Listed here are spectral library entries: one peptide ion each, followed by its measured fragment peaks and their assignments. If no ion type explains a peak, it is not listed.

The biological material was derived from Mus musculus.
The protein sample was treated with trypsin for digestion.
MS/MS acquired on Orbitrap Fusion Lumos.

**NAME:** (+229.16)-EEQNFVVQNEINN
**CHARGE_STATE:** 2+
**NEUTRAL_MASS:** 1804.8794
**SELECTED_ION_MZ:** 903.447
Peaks
120.081 ... 21 <imm F>
133.061 ... 10 <y1>
230.077 ... 19 <y2-NH3>
230.170 ... 48 <whole tag>
247.104 ... 23 <y2>
331.218 ... 10 <a1>
342.177 ... 12 <y3-H2O>
354.141 ... 11 <int. EQN-H2O>
359.213 ... 18 <b1>
372.151 ... 19 <int. EQN>
471.220 ... 10 <y4-H2O>
488.255 ... 21 <b2>
616.314 ... 18 <b3>
702.361 ... 9 <a4>
730.357 ... 70 <b4>
849.430 ... 37 <a5>
877.425 ... 100 <b5>
948.498 ... 17 <a6>
949.501 ... 18 <a6 isotope>
976.493 ... 86 <b6>
977.496 ... 100 <b6 isotope>
1075.561 ... 39 <b7>
ID confidence: confident, 99%

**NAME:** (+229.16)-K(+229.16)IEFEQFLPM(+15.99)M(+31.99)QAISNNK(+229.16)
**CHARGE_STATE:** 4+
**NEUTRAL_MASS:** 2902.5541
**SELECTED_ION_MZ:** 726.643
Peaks
101.071 ... 3 <imm Q>
120.081 ... 10 <imm F>
230.170 ... 14 <whole tag>
245.096 ... 25 <int. PM(+15.99)>
376.276 ... 12 <y1>
415.282 ... 4 <b3++>
488.816 ... 3 <b4++>
490.319 ... 13 <y2>
553.337 ... 12 <b5++>
587.336 ... 3 <y3-NH3>
587.429 ... 2 <b1>
604.363 ... 15 <y3>
617.366 ... 59 <b6++>
674.368 ... 7 <y4-NH3>
681.895 ... 2 <b7-H2O++>
690.901 ... 87 <b7++>
691.399 ... 100 <y4>
747.443 ... 78 <b8++>
787.453 ... 3 <y5-NH3>
795.970 ... 3 <b9++>
804.479 ... 17 <y5>
829.555 ... 2 <b3>
858.489 ... 3 <y6-NH3>
869.487 ... 7 <b10++>
875.515 ... 12 <y6>
986.549 ... 2 <y7-NH3>
1003.574 ... 2 <y7>
1105.666 ... 4 <b5>
1233.725 ... 4 <b6>
1380.793 ... 4 <b7>
1493.877 ... 8 <b8>
ID confidence: probable, 90%

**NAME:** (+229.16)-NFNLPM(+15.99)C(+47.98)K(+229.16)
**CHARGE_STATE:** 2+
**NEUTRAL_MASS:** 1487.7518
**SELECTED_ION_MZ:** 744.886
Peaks
120.081 ... 5 <imm F>
230.170 ... 47 <whole tag>
344.213 ... 10 <b1>
376.276 ... 100 <y1>
463.287 ... 3 <a2>
491.281 ... 9 <b2>
509.259 ... 3 <y2-H2O>
527.270 ... 12 <y2>
577.329 ... 6 <a3>
605.324 ... 37 <b3>
690.413 ... 18 <a4>
701.382 ... 2 <b4-NH3>
707.359 ... 11 <y4-CH4SO>
718.408 ... 36 <b4>
771.357 ... 11 <y4>
815.461 ... 3 <b5>
898.498 ... 7 <b6-CH4SO>
962.497 ... 4 <b6>
ID confidence: probable, 90%

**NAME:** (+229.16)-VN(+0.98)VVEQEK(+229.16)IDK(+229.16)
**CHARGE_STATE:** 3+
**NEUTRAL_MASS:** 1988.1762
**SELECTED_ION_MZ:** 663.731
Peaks
230.170 ... 100 <whole tag>
301.243 ... 21 <a1>
329.238 ... 35 <b1>
376.275 ... 85 <y1>
444.265 ... 48 <b2>
481.325 ... 27 <y4++>
491.302 ... 20 <y2>
543.334 ... 13 <b3>
545.847 ... 20 <y5++>
604.386 ... 20 <y3>
609.874 ... 7 <y6++>
642.399 ... 7 <b4>
657.728 ... 20 <p-H2O+++>
693.406 ... 14 <b8++>
693.907 ... 15 <b8++ isotope>
723.932 ... 13 <y8++>
749.946 ... 12 <b9++>
771.442 ... 12 <b5>
773.466 ... 29 <y9++>
807.460 ... 58 <b10++>
822.465 ... 9 <y10-NH3++>
830.978 ... 48 <y10++>
871.505 ... 8 <a6>
899.502 ... 12 <b6>
961.643 ... 6 <y4>
1028.545 ... 14 <b7>
ID confidence: confident, 98%

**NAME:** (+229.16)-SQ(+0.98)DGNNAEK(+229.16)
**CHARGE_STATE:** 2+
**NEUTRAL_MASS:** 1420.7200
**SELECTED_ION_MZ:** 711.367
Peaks
230.169 ... 100 <whole tag>
317.201 ... 13 <b1>
376.274 ... 33 <y1>
446.244 ... 16 <b2>
505.317 ... 10 <y2>
561.269 ... 47 <b3>
576.354 ... 19 <y3>
732.333 ... 9 <b5>
846.376 ... 19 <b6>
861.459 ... 40 <y6>
917.411 ... 14 <b7>
976.486 ... 7 <y7>
1046.454 ... 18 <b8>
1105.533 ... 9 <y8>
ID confidence: confident, 99%

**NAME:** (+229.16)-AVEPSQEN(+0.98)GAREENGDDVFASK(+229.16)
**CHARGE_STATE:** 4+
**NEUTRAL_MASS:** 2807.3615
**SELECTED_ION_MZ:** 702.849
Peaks
120.081 ... 33 <imm F>
191.118 ... 6 <int. FA-CO>
219.113 ... 4 <int. FA>
230.170 ... 14 <whole tag>
241.082 ... 4 <int. EE-H2O>
259.092 ... 4 <int. EE>
301.207 ... 3 <b1>
332.205 ... 3 <y4-H2O++>
376.276 ... 20 <y1>
400.276 ... 6 <b2>
463.308 ... 56 <y2>
516.335 ... 4 <y3-H2O>
529.318 ... 26 <b3>
534.345 ... 51 <y3>
663.403 ... 3 <y4-H2O>
681.413 ... 35 <y4>
695.393 ... 4 <b5-H2O>
713.403 ... 5 <b5>
814.392 ... 5 <b13++>
841.461 ... 4 <b6>
871.413 ... 5 <b14++>
957.437 ... 6 <b16++>
1005.944 ... 4 <b17-H2O++>
1006.442 ... 7 <b17-NH3++>
1014.950 ... 100 <b17++>
1064.484 ... 18 <b18++>
1085.531 ... 7 <b8>
ID confidence: probable, 95%